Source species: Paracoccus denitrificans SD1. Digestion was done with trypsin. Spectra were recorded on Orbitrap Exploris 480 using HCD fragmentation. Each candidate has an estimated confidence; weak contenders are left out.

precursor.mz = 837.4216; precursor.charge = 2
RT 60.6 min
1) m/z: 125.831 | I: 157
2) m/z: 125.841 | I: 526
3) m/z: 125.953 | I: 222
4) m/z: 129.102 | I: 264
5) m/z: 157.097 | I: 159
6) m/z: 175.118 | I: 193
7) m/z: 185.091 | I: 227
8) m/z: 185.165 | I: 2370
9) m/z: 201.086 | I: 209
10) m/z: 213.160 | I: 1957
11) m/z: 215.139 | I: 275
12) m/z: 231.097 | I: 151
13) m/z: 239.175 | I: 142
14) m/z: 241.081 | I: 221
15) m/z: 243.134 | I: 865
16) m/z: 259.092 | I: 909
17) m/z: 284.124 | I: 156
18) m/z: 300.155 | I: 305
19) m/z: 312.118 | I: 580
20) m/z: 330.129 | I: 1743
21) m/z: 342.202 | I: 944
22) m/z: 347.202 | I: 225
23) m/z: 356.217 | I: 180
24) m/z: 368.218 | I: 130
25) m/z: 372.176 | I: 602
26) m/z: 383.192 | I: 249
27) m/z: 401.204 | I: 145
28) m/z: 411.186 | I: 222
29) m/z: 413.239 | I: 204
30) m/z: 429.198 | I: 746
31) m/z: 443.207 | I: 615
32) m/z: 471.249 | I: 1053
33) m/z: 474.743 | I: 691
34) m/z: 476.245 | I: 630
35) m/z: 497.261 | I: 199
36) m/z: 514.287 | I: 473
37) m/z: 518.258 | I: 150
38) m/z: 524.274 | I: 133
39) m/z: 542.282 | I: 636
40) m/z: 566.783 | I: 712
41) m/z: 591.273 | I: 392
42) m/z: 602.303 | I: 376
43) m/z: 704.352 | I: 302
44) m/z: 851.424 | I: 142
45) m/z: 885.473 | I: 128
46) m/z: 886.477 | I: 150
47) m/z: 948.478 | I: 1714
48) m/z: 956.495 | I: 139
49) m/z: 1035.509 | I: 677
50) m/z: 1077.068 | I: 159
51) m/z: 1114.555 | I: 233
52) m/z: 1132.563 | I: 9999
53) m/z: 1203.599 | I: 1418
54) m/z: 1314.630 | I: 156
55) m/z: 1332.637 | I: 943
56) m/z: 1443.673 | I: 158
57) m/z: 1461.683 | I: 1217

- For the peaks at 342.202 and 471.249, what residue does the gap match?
  Peak-to-peak difference 129.047; matches glutamate (E), residue mass 129.043.

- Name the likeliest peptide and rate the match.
  1. VIEEAPSPFLDEATR - confident, 99%

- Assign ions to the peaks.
  175.12 y1 | 347.20 y3 | 476.25 y4 | 591.27 y5 | 704.35 y6 | 851.42 y7 | 948.48 y8 | 474.74 y8(2+) | 1035.51 y9 | 518.26 y9(2+) | 1132.56 y10 | 566.78 y10(2+) | 1203.60 y11 | 602.30 y11(2+) | 1332.64 y12 | 1461.68 y13 | 213.16 b2 | 342.20 b3 | 471.25 b4 | 542.28 b5 | 1114.56 y10-H2O | 1314.63 y12-H2O | 1443.67 y13-H2O | 524.27 b5-H2O | 185.17 a2 | 514.29 a5 | 157.10 int(PS-CO) | 185.09 int(PS) | 201.09 int(EA) | 215.14 int(IE-CO) | 231.10 int(EE-CO) | 241.08 int(EE-H2O) | 243.13 int(IE) | 259.09 int(EE) | 312.12 int(EEA-H2O) | 330.13 int(EEA) | 372.18 int(IEE) | 429.20 int(LDEA)